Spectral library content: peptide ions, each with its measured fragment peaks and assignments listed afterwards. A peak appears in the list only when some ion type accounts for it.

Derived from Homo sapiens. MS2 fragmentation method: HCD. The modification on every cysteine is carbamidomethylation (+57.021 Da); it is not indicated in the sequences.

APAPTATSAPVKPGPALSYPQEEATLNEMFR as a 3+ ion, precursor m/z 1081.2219
141.103 <24> (a2)
169.099 <40> (b2)
175.121 <10> (y1)
226.120 <14> (PQ internal)
240.136 <24> (b3)
252.136 <13> (PGP internal)
270.147 <12> (APT internal)
323.174 <13> (PGPA internal)
325.225 <15> (PVK internal)
371.194 <12> (PTAT internal)
436.258 <14> (PGPAL internal)
438.238 <11> (b5)
509.277 <17> (b6)
529.266 <12> (PTATSA internal)
582.275 <9> (y4)
592.313 <9> (b7-H2O)
610.325 <11> (b7)
696.319 <17> (y5)
697.354 <10> (b8)
724.341 <10> (y12-NH3 2+)
732.849 <72> (y12 2+)
750.379 <15> (b9-H2O)
764.432 <10> (b17 2+)
768.394 <25> (b9)
809.404 <11> (y6)
814.387 <10> (y13 2+)
889.483 <14> (b19 2+)
910.454 <21> (y7)
964.517 <11> (b11)
981.489 <20> (y8)
1075.531 <51> (y19 2+)
1092.614 <8> (b12)
1110.534 <24> (y9)
1139.566 <9> (y20 2+)
1237.642 <49> (y22 2+)
1239.580 <23> (y10)
1273.161 <14> (y23 2+)
1316.675 <19> (y24 2+)
1367.201 <25> (y25 2+)
1402.715 <10> (y26 2+)
1403.221 <19> (y26 2+ M+1)
1453.225 <11> (y27 2+)
1464.692 <100> (y12)
1501.764 <30> (y28 2+)
1627.757 <9> (y13)
1714.790 <13> (y14)
1777.960 <10> (b19)
2150.042 <13> (y19)
Match confidence: 99%

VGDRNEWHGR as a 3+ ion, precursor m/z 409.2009
110.072 <24> (imm. H)
112.088 <5> (imm. R-NH3)
129.103 <5> (a2)
157.098 <4> (b2)
157.109 <6> (y1-H2O)
158.094 <8> (y1-NH3)
159.093 <52> (imm. W)
175.120 <36> (y1)
185.105 <16> (y3 2+)
195.089 <10> (HG internal)
215.115 <9> (y2-NH3)
232.142 <69> (y2)
269.631 <20> (y4-NH3 2+)
271.153 <4> (RN internal)
278.145 <7> (y4 2+)
324.148 <8> (WH internal)
329.159 <9> (GDR internal)
352.174 <7> (y3-NH3)
369.202 <100> (y3)
400.195 <8> (RNE internal)
428.229 <8> (b4)
443.202 <7> (GDRN internal)
469.226 <7> (y7-NH3 2+)
477.740 <29> (y7 2+)
525.245 <6> (b5-NH3)
535.255 <8> (y8 2+)
542.272 <15> (b5)
554.759 <9> (y9-H2O 2+)
555.283 <37> (y4)
563.764 <84> (y9 2+)
643.320 <25> (a6)
666.315 <6> (y5-H2O)
671.315 <50> (b6)
684.326 <8> (y5)
781.346 <5> (y6-NH3)
798.368 <14> (y6)
829.398 <4> (a7)
857.395 <9> (b7)
Match confidence: 99%